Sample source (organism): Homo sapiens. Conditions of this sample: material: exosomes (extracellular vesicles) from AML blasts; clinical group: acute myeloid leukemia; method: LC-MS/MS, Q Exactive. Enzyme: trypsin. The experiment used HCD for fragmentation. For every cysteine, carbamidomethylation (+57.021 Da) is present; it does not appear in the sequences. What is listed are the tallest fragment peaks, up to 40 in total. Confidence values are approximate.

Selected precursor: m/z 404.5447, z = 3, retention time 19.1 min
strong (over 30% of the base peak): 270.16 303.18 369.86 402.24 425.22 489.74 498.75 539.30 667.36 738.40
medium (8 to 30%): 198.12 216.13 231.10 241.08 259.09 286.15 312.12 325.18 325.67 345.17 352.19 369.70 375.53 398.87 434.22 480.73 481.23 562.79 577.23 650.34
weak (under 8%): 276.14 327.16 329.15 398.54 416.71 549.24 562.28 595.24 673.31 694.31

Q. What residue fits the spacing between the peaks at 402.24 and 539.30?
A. A gap of 137.06 fits histidine (H), residue mass 137.06.

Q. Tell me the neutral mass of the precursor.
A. 1210.612 Da = 3 × (m/z − 1.00728).

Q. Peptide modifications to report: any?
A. No, there is none to report.

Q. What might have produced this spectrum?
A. {"SKEEAQHVQR": 0.99}

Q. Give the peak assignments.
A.
- y_2 +QR, 303.18
- y_3 +V, 402.24
- y_4 +H, 539.30
- y_4^2+, 270.16
- y_5 +Q, 667.36
- y_6 +A, 738.40
- y_6^2+, 369.70
- y_7^2+ +E, 434.22
- y_8^2+ +E, 498.75
- y_9^2+ +K, 562.79
- y_9^3+, 375.53
- b_2 +SK, 216.13
- b_3 +E, 345.17
- b_6 +EAQ, 673.31
- y_2-NH3, 286.15
- y_5-NH3, 650.34
- y_5-NH3^2+, 325.67
- y_7-H2O^2+, 425.22
- y_8-H2O^2+, 489.74
- b_2-H2O, 198.12
- b_3-H2O, 327.16
- prec-H2O^3+, 398.54
- prec-NH3^3+, 398.87
- int EE-CO, 231.10
- int EE-H2O, 241.08
- int EE, 259.09
- int EAQ, 329.15